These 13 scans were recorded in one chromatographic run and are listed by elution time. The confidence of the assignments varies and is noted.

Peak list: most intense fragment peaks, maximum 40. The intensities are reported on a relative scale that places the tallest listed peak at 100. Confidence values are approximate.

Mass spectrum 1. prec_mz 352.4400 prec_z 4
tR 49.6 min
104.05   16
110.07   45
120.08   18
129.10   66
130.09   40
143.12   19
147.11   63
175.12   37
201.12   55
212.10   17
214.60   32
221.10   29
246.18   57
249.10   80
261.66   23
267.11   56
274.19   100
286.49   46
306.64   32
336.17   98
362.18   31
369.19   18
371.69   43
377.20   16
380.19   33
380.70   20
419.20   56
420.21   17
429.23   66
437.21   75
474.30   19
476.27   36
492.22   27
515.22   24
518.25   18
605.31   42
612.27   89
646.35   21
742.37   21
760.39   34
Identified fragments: no assignments
Proposed sequence: not identified

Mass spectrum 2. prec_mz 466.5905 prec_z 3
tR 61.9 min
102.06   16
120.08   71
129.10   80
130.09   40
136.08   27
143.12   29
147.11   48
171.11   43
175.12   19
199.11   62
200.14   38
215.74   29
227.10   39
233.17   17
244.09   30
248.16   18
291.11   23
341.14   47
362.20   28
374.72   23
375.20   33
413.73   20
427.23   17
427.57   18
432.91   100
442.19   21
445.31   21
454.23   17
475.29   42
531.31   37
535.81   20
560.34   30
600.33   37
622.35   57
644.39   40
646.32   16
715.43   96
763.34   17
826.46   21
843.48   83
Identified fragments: no assignments
Proposed sequence: unknown

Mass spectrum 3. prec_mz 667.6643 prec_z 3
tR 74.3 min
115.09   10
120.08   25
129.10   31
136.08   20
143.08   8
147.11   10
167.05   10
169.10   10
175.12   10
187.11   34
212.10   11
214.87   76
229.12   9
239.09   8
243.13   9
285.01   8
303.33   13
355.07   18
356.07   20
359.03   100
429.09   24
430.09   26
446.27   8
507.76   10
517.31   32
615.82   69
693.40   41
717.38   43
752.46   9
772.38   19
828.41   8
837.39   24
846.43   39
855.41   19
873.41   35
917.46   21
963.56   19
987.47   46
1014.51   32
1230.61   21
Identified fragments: 175.12 y1 +R | 446.27 y4 +GTI | 517.31 y5 +A | 717.38 y7 +AE | 846.43 y8 +E | 917.46 y9 +A | 1014.51 y10 +P | 507.76 y10++ | 772.38 b7 | 873.41 b8 +T | 987.47 b9 +N | 828.41 y8-H2O | 855.41 b8-H2O
Proposed sequence: NRD[Methyl]LMGATNPAEAEAGTIR, 0.60; alternatively NR[Methyl]DLMGATNPAEAEAGTIR, 0.25

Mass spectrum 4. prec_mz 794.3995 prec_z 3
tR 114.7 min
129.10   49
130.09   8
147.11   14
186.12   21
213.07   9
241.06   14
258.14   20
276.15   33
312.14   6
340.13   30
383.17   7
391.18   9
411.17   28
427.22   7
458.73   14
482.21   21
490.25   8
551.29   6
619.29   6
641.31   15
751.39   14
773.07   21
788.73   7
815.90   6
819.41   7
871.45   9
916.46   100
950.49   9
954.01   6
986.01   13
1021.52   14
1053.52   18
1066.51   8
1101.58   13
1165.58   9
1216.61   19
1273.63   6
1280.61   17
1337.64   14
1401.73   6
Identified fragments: 147.11 y1 +K | 276.15 y2 +E | 391.18 y3 +D | 490.25 y4 +V | 619.29 y5 +E | 819.41 y7 +SL | 916.46 y8 +P | 458.73 y8++ | 1101.58 y10 +GK | 551.29 y10++ | 1216.61 y11 +D | 815.90 y15++ | 950.49 y17++ +IR | 986.01 y18++ +A | 1021.52 y19++ +A | 241.06 b2 +C[Pyro-carbamidomethyl]P | 340.13 b3 +V | 411.17 b4 +A | 482.21 b5 +A | 751.39 b7 +IR | 1066.51 b10 +PAM[Oxidation] | 1165.58 b11 +V | 1280.61 b12 +D | 1337.64 b13 +G | 1053.52 b20++ | 129.10 y1-H2O | 130.09 y1-NH3 | 258.14 y2-H2O | 954.01 y18-CH4SO++ | 1273.63 b13-CH4SO | 1401.73 b14-CH4SO | 213.07 a2 | 312.14 a3 | 383.17 a4 | 773.07 parent-CH4SO+++ | 788.73 parent-NH3+++ | 186.12 int GK | 427.22 int PSLE | 641.31 int PSLEVD
Proposed sequence: C[Pyro-carbamidomethyl]PVAAIRPAM[Oxidation]VDGKPSLEVDEK, 0.70

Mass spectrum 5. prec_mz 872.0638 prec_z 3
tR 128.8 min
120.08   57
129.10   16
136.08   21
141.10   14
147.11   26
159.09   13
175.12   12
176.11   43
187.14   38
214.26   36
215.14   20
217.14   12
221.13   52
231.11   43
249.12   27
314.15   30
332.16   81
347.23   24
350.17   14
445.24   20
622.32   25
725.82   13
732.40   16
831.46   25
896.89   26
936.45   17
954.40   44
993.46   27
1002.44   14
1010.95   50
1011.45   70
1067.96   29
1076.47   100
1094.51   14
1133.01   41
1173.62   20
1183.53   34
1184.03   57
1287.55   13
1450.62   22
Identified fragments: no assignments
Proposed sequence: no peptide assigned

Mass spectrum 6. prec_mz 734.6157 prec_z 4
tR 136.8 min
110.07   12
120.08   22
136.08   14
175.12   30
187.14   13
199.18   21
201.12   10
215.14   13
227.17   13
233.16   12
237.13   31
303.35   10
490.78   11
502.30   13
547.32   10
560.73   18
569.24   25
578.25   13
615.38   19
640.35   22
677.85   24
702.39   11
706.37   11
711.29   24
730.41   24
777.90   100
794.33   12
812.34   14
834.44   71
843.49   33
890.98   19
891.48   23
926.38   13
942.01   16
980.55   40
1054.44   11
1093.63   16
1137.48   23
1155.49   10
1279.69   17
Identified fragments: 175.12 y1 +R | 502.30 y4 +LVD | 615.38 y5 +I | 730.41 y6 +D | 843.49 y7 +L | 980.55 y8 +H | 490.78 y8++ | 1093.63 y9 +L | 547.32 y9++ | 1279.69 y11 +GE | 640.35 y11++ | 201.12 a2 | 110.07 Imm-H | 120.08 Imm-F
Proposed sequence: VETDFESGQTIMKGMGELHLDILVDR as its M+2 isotope, 0.90

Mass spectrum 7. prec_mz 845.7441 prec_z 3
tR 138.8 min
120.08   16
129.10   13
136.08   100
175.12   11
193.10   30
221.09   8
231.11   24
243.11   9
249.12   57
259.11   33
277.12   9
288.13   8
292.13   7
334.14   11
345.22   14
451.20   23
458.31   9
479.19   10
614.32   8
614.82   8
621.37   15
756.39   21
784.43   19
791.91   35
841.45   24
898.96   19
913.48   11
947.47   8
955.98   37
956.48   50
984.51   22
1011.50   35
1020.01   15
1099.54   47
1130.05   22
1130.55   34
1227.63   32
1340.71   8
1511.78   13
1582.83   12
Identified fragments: 175.12 y1 +R | 345.22 y3 +GI | 458.31 y4 +L | 621.37 y5 +Y | 784.43 y6 +Y | 984.51 y8 +GE[Methyl] | 1099.54 y9 +D | 1227.63 y10 +K | 614.32 y10++ | 1340.71 y11 +I | 1511.78 y13 +GN | 756.39 y13++ | 1582.83 y14 +A | 791.91 y14++ | 841.45 y15++ +V | 898.96 y16++ +D | 955.98 y17++ +N | 1020.01 y18++ +Q | 1130.05 y20++ +GY | 277.12 b2 +EF | 334.14 b3 +G | 947.47 y17-NH3++ | 1011.50 y18-NH3++ | 259.11 b2-H2O | 479.19 b4-H2O | 249.12 a2 | 193.10 int GY-CO | 221.09 int GY | 243.11 int QN | 292.13 int YQ | 120.08 Imm-F | 136.08 Imm-Y | 614.82 y10++ 13C | 956.48 y17++ 13C | 1130.55 y20++ 13C
Proposed sequence: EFGYQNDVAGNIKDGE[Methyl]YYLGIR, 0.55; alternatively EFGYQNDVAGNIKD[Methyl]GEYYLGIR, 0.20

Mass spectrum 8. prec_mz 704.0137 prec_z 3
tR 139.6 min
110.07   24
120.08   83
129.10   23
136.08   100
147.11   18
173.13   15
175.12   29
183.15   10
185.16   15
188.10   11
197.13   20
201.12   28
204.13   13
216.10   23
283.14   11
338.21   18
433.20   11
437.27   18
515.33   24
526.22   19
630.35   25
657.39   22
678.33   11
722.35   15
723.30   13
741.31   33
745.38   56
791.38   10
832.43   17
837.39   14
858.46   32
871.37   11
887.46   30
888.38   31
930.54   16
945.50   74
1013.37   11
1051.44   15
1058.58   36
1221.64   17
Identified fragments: 175.12 y1 +R | 515.33 y4 +NLL | 630.35 y5 +D | 745.38 y6 +D | 858.46 y7 +L | 945.50 y8 +S | 1058.58 y9 +L | 1221.64 y10 +Y | 526.22 b6 | 741.31 b8 +SQ | 888.38 b9 +F | 1051.44 b10 +Y | 723.30 b8-H2O | 173.13 int LS-CO | 188.10 int SQ-CO | 201.12 int LS | 216.10 int SQ | 120.08 Imm-F | 136.08 Imm-Y
Proposed sequence: QGDPGASQFYLSLDDNLLR as its M+1 isotope, 0.99

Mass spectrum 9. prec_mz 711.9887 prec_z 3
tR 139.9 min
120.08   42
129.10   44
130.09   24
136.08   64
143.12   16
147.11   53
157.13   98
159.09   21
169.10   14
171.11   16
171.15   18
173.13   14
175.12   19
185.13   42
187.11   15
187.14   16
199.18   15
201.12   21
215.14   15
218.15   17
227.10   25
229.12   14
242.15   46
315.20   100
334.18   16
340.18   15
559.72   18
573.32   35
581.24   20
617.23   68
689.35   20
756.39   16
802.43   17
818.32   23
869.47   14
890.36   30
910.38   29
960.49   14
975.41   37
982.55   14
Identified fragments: 147.11 y1 +K | 218.15 y2 +A | 315.20 y3 +P | 689.35 y7 | 802.43 y8 +L | 890.36 y16++ | 975.41 y18++ +GL | 185.13 b2 +AL | 242.15 b3 +G | 129.10 y1-H2O | 130.09 y1-NH3 | 201.12 y2-NH3 | 157.13 a2 | 143.12 int LG-CO | 169.10 int PA | 171.11 int LG | 187.14 int LT-CO | 215.14 int LT | 334.18 int GLY | 136.08 Imm-Y
Proposed sequence: ALGLYMNMADDVLTTGDPAK plus a calcium ion in place of two protons (+37.947 Da), site not determined, 0.40

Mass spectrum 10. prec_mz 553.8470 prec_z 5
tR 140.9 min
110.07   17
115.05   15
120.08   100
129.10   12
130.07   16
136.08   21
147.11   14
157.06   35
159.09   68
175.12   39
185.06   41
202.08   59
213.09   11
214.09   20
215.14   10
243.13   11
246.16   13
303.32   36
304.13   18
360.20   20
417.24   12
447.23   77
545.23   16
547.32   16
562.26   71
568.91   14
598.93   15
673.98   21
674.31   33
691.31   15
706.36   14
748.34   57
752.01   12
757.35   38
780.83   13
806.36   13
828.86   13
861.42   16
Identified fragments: 175.12 y1 +R | 246.16 y2 +A | 360.20 y3 +N | 447.23 y4 +S | 562.26 y5 +D | 748.34 y6 +W | 861.42 y7 +I | 828.86 y13++ | 673.98 y16+++ +LIH | 757.35 y18+++ +SY | 806.36 y19+++ +M[Oxidation] | 202.08 b2 +SN | 545.23 y5-NH3 | 185.06 b2-NH3 | 110.07 Imm-H | 120.08 Imm-F | 136.08 Imm-Y | 159.09 Imm-W | 674.31 y16+++ 13C
Proposed sequence: SNFM[Oxidation]SYLIHSVWQQEIWDSNAR with a calcium ion in place of two protons (+37.947 Da) (unlocalised), 0.80

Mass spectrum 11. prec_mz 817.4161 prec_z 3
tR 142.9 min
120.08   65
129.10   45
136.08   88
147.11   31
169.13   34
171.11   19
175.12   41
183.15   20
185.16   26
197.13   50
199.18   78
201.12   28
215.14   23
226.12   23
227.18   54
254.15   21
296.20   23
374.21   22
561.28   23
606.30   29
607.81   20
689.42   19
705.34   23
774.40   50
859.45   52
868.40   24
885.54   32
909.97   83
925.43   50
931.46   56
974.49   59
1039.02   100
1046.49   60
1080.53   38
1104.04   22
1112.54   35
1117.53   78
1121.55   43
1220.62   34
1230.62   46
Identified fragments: no assignments
Proposed sequence: no peptide assigned

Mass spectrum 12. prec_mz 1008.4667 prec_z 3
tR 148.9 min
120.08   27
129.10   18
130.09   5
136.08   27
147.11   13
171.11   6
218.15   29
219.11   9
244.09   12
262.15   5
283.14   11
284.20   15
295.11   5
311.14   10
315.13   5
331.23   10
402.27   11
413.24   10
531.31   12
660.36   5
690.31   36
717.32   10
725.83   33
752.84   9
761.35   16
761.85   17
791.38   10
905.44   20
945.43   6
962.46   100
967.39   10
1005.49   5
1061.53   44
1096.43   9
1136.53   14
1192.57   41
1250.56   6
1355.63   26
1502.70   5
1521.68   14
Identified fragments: no assignments
Proposed sequence: no reliable match

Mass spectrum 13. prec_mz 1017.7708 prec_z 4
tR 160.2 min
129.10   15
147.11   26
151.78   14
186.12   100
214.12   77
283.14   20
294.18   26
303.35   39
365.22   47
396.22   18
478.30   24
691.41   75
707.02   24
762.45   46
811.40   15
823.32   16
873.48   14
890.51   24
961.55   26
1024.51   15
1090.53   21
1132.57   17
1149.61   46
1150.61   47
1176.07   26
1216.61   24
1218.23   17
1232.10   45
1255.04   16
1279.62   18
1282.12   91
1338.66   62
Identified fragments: 147.11 y1 +K | 294.18 y2 +F | 365.22 y3 +A | 478.30 y4 +L | 691.41 y7 +GGV | 762.45 y8 +A | 890.51 y9 +Q | 961.55 y10 +A | 1149.61 y12 +GM | 214.12 b2 +NV | 1216.61 b22++ | 811.40 b22+++ | 1282.12 b23++ +M | 1338.66 b24++ +I | 129.10 y1-H2O | 873.48 y9-NH3 | 283.14 b3-H2O | 396.22 b4-H2O | 186.12 a2 | 1150.61 y12 13C
Proposed sequence: NVSISEPIFQGHFPDHPIYPGVMIIEGMAQAGGVLAFK as its M+1 isotope, 0.90

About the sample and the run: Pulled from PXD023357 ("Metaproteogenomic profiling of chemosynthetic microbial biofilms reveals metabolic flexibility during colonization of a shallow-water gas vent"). Proteins extracted in Laemmli buffer with DTT, sonication, 95 °C, then urea; SDS-PAGE in-gel tryptic digest; label-free nanoLC-MS/MS on C18 with Q Exactive HF, data-dependent top-20 HCD; X!Tandem search against metagenomes. Experimental condition: organism: microbial mat metagenome (Epsilon- and Gammaproteobacteria); material: filamentous microbial biofilm; setting: shallow-water marine gas vent, about 3 m depth; extract: total protein, Laemmli buffer and urea, in-gel trypsin digest; method: label-free nanoLC-MS/MS, C18, Q Exactive HF, data-dependent acquisition. Digest: trypsin.